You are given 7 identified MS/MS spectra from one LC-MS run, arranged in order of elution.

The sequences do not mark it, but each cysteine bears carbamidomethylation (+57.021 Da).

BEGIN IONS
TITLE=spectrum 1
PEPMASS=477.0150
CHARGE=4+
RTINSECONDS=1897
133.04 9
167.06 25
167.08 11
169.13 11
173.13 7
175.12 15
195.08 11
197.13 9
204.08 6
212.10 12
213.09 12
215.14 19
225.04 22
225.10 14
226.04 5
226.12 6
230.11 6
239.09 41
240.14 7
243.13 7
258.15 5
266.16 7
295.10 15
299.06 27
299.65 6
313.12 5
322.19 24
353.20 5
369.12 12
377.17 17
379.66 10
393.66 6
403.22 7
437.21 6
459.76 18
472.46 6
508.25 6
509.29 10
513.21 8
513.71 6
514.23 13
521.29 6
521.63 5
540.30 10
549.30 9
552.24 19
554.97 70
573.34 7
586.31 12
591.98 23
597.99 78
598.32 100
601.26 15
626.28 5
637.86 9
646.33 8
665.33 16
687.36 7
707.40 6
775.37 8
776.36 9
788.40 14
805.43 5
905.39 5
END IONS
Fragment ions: y1 at 175.12, y7 at 805.43, y7^2 at 403.22, y8^2 at 459.76, y9^2 at 509.29, y10^2 at 573.34, y11^2 at 637.86, y14^3 at 554.97, y15^3 at 597.99, b2 at 243.13, y6-17 at 687.36, y7-17 at 788.40, y12-17^2 at 707.40, a2 at 215.14, y15^3+i at 598.32
Likeliest peptide: IETMREKVLTSSARQR (confidence 99%)

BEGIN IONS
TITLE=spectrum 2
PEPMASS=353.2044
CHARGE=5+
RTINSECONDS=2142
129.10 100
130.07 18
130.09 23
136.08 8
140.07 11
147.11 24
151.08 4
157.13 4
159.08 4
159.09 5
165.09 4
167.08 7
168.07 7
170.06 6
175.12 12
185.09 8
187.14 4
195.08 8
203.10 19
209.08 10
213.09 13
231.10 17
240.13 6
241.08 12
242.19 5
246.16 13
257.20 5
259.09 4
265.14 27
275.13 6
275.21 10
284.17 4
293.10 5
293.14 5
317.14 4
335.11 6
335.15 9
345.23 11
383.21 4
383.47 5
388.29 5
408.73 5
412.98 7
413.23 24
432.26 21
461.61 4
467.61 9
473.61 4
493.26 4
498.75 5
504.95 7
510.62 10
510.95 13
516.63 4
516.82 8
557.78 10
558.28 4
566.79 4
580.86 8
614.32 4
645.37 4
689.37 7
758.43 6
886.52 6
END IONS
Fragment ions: y1 at 147.11, y2 at 275.21, y3 at 388.29, y8^2 at 516.82, y9^2 at 580.86, y11^3 at 473.61, y12^3 at 516.63, b10^2 at 614.32, y1-18 at 129.10, y1-17 at 130.09, y2-18 at 257.20, a2 at 187.14
Likeliest peptide: LTEEEKNRLNFLKK (confidence 90%)

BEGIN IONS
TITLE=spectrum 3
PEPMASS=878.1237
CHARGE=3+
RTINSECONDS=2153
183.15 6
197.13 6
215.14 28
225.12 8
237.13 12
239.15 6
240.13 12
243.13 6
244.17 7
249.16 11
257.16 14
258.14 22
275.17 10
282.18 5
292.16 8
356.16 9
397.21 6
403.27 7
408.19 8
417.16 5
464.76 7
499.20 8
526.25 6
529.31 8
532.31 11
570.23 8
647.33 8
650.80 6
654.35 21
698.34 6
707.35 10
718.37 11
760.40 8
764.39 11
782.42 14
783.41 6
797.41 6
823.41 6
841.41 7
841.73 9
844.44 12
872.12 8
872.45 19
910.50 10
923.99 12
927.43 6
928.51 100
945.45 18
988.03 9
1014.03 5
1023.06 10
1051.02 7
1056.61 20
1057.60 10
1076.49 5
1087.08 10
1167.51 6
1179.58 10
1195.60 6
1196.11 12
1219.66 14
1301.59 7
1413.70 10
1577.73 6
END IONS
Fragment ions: y2 at 275.17, y3 at 403.27, y4 at 532.31, y5 at 647.33, y6 at 718.37, y8 at 928.51, y8^2 at 464.76, y9 at 1056.61, y10 at 1219.66, y15^2 at 844.44, y19^2 at 1023.06, y21^2 at 1087.08, y23^2 at 1195.60, y23^3 at 797.41, b2 at 243.13, b10 at 945.45, b14^2 at 650.80, b15 at 1413.70, b15^2 at 707.35, b21^2 at 1051.02, b23^2 at 1179.58, y2-18 at 257.16, y2-17 at 258.14, y8-18 at 910.50, y19-18^2 at 1014.03, b2-18 at 225.12, b5-18 at 499.20, b6-18 at 570.23, b10-18 at 927.43, b15-18^2 at 698.34, a2 at 215.14, prec-18^3 at 872.12, prec-17^3 at 872.45, int PLA at 282.18, int YK at 292.16, int PSGN at 356.16, int PLAD at 397.21, int PLADE at 526.25, int PLADEK at 654.35, y23^2+i at 1196.11
Likeliest peptide: ELGCGAAKGTPSGNLYKPLADEKQK (confidence 99%)

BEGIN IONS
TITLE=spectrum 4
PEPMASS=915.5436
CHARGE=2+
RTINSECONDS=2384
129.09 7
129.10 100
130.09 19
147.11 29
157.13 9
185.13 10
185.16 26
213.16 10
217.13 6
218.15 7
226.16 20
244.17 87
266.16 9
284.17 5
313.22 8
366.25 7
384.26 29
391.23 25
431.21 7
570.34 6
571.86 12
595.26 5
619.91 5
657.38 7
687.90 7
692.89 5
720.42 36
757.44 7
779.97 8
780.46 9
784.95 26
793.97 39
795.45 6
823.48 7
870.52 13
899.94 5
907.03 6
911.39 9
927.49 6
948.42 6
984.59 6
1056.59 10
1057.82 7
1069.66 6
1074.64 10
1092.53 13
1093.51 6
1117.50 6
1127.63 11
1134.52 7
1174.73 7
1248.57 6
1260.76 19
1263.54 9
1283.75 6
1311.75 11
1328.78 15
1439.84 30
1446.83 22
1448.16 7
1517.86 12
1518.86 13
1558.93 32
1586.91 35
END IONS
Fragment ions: y1 at 147.11, y2 at 244.17, y3 at 391.23, y9 at 1074.64, y12 at 1446.83, y13 at 1517.86, y14^2 at 823.48, b2 at 185.13, b3 at 313.22, b4 at 384.26, b5 at 570.34, b6 at 657.38, b12 at 1311.75, b13 at 1439.84, b13^2 at 720.42, b14 at 1586.91, b14^2 at 793.97, y1-18 at 129.10, y1-17 at 130.09, y2-18 at 226.16, b4-18 at 366.25, b14-18^2 at 784.95, a2 at 157.13, a12 at 1283.75, prec-17^2 at 907.03, y13+i at 1518.86
Likeliest peptide: ALKAWSVARLSQKFPK (confidence 99%)

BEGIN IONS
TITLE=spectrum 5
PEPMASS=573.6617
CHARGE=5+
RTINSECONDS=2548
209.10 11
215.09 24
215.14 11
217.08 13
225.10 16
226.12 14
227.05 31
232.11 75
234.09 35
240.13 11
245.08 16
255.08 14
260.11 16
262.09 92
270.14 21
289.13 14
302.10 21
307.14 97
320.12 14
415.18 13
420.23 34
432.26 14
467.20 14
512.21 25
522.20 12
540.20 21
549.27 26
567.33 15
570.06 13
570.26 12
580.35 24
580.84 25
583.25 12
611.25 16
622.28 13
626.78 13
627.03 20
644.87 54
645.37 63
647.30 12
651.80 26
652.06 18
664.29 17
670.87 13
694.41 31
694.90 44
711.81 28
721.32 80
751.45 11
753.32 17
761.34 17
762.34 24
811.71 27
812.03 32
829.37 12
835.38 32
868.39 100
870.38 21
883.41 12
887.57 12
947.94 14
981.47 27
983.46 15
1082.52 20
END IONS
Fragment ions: y2 at 307.14, y3 at 420.23, y4 at 549.27, y5 at 664.29, y6 at 721.32, y7 at 868.39, y8 at 981.47, y9 at 1082.52, y22^3 at 835.38, b2 at 262.09, y2-18 at 289.13, a2 at 234.09, prec-18^5 at 570.06, prec-17^5 at 570.26, int GDE at 302.10, int FGD at 320.12, int VADE at 415.18
Likeliest peptide: TCVADESHAGCEKSLHTLFGDELCK (confidence 90%)

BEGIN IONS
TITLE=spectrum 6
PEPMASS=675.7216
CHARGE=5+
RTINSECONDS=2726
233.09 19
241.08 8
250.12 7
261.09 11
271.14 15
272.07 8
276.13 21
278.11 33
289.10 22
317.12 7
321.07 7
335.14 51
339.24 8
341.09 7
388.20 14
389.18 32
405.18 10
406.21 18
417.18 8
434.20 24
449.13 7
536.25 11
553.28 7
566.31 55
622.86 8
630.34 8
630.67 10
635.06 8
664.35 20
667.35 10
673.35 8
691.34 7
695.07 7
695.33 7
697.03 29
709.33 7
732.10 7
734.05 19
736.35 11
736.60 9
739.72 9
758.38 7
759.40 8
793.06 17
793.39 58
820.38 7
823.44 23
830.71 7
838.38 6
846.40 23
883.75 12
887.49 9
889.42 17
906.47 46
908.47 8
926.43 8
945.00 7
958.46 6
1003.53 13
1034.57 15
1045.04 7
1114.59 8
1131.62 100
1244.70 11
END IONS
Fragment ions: y5 at 664.35, y6 at 793.39, y7 at 906.47, y8 at 1034.57, y9 at 1131.62, y9^2 at 566.31, y10 at 1244.70, y10^2 at 622.86, y14^2 at 823.44, y15^2 at 887.49, y16^2 at 945.00, y16^3 at 630.34, y17^3 at 673.35, y18^2 at 1045.04, y18^3 at 697.03, y19^3 at 739.72, y20^3 at 793.06, y21^3 at 846.40, y22^3 at 889.42, b2 at 278.11, b3 at 335.14, b4 at 434.20, b6 at 709.33, b7 at 838.38, y9-17 at 1114.59, b2-17 at 261.09, b3-18 at 317.12, b4-17 at 417.18, a2 at 250.12, a4 at 406.21, int NGV at 271.14, int FQ at 276.13, int CQ at 289.10, int CC at 321.07, int LPK at 339.24, int FQE at 405.18, int CCQ at 449.13
Likeliest peptide: YNGVFQECCQAEDKGACLLPKIETMREK (confidence 99%)

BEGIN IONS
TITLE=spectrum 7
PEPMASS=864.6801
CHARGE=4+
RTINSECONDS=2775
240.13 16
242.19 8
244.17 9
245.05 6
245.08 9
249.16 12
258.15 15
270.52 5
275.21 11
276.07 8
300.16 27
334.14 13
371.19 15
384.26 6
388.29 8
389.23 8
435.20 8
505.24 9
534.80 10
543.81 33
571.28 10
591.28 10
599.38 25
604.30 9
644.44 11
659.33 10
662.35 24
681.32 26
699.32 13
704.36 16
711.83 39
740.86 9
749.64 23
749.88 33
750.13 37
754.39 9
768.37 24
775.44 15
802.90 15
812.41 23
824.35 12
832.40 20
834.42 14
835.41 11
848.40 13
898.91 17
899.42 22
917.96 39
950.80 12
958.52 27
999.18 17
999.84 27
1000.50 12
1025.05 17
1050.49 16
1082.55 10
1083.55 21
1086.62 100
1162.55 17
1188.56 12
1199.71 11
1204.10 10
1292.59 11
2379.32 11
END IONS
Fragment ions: y3 at 389.23, y5 at 599.38, y9 at 1162.55, y15^2 at 917.96, y17^2 at 1025.05, y18^2 at 1082.55, b3 at 300.16, b4 at 371.19, b6 at 662.35, b7 at 775.44, b9 at 1050.49, b11 at 1292.59, y2-18 at 258.15
Likeliest peptide: ADLAKYICDNQDTISSKLKECCDKPLLEK (confidence 90%)

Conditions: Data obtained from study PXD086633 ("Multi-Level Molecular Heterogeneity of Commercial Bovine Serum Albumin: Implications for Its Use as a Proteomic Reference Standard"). Material from Bos taurus was analysed. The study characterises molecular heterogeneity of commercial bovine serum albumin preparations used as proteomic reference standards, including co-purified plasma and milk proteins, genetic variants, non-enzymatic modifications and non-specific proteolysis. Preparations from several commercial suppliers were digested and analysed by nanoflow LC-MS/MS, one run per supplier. Sample details: material: commercial serum albumin preparation; commercial source: Sigma-Aldrich; extract: reduced, carbamidomethylated, trypsin digest. The peptides result from digestion with trypsin. Fragmentation was carried out by HCD, with Q Exactive as the instrument.